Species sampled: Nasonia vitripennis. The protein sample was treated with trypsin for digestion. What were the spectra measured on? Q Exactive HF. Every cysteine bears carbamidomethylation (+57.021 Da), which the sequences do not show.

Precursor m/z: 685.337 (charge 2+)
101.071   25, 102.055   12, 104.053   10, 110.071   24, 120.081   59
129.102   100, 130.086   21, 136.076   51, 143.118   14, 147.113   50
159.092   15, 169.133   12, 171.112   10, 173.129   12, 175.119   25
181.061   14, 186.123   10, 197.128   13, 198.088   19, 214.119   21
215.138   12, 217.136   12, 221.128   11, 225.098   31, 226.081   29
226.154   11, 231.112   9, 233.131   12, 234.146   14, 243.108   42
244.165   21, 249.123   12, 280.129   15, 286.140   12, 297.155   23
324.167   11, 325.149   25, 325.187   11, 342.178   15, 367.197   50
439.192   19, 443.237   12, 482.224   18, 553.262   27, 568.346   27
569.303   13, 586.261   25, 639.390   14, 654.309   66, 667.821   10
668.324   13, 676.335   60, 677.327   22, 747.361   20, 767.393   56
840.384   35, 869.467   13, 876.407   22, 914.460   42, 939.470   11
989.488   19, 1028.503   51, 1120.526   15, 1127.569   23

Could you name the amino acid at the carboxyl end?
The residue is lysine (K).

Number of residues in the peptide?
It contains 12 residues.

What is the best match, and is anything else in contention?
QNVNFLTADGYK, high

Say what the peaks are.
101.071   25 a1+, 102.055   12 n/a, 104.053   10 n/a, 110.071   24 n/a, 120.081   59 Imm-F
129.102   100 y1-H2O+, 130.086   21 y1-NH3+, 136.076   51 Imm-Y, 143.118   14 n/a, 147.113   50 y1+
159.092   15 n/a, 169.133   12 n/a, 171.112   10 n/a, 173.129   12 n/a, 175.119   25 n/a
181.061   14 n/a, 186.123   10 internal NV-CO, 197.128   13 internal LT-H2O, 198.088   19 n/a, 214.119   21 internal NV
215.138   12 internal LT, 217.136   12 n/a, 221.128   11 n/a, 225.098   31 b2-H2O+, 226.081   29 b2-NH3+
226.154   11 n/a, 231.112   9 n/a, 233.131   12 n/a, 234.146   14 n/a, 243.108   42 b2+
244.165   21 n/a, 249.123   12 n/a, 280.129   15 n/a, 286.140   12 n/a, 297.155   23 n/a
324.167   11 b3-H2O+, 325.149   25 b3-NH3+, 325.187   11 n/a, 342.178   15 b3+, 367.197   50 y3+
439.192   19 b4-NH3+, 443.237   12 n/a, 482.224   18 y4+, 553.262   27 y5+, 568.346   27 n/a
569.303   13 n/a, 586.261   25 b5-NH3+, 639.390   14 n/a, 654.309   66 y6+, 667.821   10 n/a
668.324   13 n/a, 676.335   60 precursor-H2O++, 677.327   22 n/a, 747.361   20 n/a, 767.393   56 y7+
840.384   35 n/a, 869.467   13 n/a, 876.407   22 n/a, 914.460   42 y8+, 939.470   11 n/a
989.488   19 n/a, 1028.503   51 y9+, 1120.526   15 n/a, 1127.569   23 y10+

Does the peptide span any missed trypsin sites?
No, none.

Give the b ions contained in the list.
b2 and b3.

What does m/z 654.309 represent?
At m/z 654.309 the ion is y6+, which denotes the last 6 residues (TADGYK), charge 1+.